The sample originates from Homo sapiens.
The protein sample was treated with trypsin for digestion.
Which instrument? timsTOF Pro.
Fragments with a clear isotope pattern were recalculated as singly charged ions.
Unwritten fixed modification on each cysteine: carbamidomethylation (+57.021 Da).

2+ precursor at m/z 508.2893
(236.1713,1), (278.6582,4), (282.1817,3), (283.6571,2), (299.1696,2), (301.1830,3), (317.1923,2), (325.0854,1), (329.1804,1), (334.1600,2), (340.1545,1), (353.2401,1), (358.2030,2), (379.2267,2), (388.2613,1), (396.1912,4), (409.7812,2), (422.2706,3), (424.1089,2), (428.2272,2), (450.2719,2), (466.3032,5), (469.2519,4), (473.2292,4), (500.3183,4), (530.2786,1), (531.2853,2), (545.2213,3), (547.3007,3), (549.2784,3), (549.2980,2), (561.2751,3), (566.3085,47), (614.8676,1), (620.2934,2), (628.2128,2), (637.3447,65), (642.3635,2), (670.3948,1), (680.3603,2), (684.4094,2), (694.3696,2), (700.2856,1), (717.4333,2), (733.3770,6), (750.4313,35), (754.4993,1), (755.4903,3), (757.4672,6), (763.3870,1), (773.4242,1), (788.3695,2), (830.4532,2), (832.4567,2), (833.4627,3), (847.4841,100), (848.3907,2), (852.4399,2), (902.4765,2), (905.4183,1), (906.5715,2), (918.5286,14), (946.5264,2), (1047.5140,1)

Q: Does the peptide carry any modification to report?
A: No modifications to list.

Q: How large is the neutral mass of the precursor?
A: It comes to 1014.564 Da, via (m/z − 1.00728) × 2.

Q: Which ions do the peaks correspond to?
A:
| m/z | ion |
|---|---|
| 469.2519 | y3 |
| 566.3085 | y4 |
| 283.6571 | y4++ |
| 637.3447 | y5 |
| 750.4313 | y6 |
| 847.4841 | y7 |
| 918.5286 | y8 |
| 450.2719 | b5 |
| 549.2784 | y4-NH3 |
| 830.4532 | y7-NH3 |
| 282.1817 | int. APL |

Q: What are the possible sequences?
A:
- PAPLAPFFR, confident

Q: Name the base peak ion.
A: What appears at m/z 847.4841 is y7, namely the last 7 residues (PLAPFFR), charge 1+.

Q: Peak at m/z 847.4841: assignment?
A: That peak, m/z 847.4841, is y7: the last 7 residues (PLAPFFR), charge 1+.

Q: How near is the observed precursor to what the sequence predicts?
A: Calculated m/z: 508.2898; error: -1.0 ppm.